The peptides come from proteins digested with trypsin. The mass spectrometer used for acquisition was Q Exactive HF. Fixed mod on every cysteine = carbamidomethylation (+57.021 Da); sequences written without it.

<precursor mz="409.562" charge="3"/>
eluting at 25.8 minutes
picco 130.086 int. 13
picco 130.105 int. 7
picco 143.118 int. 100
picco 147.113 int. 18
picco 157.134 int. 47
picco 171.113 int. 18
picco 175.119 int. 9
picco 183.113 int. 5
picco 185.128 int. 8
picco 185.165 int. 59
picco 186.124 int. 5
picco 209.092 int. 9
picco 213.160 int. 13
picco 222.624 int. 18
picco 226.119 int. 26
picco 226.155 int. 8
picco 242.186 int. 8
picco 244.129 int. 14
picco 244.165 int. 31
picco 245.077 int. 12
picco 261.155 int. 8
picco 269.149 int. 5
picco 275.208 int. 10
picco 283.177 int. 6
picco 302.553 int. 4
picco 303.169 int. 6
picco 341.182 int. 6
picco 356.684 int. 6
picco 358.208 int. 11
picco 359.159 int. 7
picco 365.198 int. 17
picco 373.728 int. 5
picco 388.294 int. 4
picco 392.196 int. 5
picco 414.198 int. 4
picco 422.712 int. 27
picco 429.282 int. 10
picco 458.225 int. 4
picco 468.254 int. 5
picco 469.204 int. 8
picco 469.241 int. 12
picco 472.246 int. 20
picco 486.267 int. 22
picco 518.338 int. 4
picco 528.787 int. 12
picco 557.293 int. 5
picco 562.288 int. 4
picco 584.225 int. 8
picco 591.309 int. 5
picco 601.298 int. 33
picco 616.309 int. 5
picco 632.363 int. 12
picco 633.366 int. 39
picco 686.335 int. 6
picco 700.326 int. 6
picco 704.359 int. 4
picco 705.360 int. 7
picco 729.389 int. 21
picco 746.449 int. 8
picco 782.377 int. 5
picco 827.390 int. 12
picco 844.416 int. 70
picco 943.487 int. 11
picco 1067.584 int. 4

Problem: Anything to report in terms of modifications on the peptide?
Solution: None.

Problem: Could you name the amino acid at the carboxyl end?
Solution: K (lysine).

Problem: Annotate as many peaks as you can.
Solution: 147.113 (y1), 244.165 (y2), 358.208 (y3), 486.267 (y4), 601.298 (y5), 729.389 (y6), 365.198 (y6++), 844.416 (y7), 422.712 (y7++), 943.487 (y8), 472.246 (y8++), 528.787 (y9++), 171.113 (b2), 130.086 (y1-NH3), 226.155 (y2-H2O), 341.182 (y3-NH3), 468.254 (y4-H2O), 469.241 (y4-NH3), 356.684 (y6-NH3++), 827.390 (y7-NH3), 414.198 (y7-NH3++), 143.118 (a2), 185.165 (internal VL-CO), 213.160 (internal VL), 244.129 (internal DK), 359.159 (internal DKD), 458.225 (internal VDKD)

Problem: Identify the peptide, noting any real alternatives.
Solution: AVLVDKDQNPK (0.99)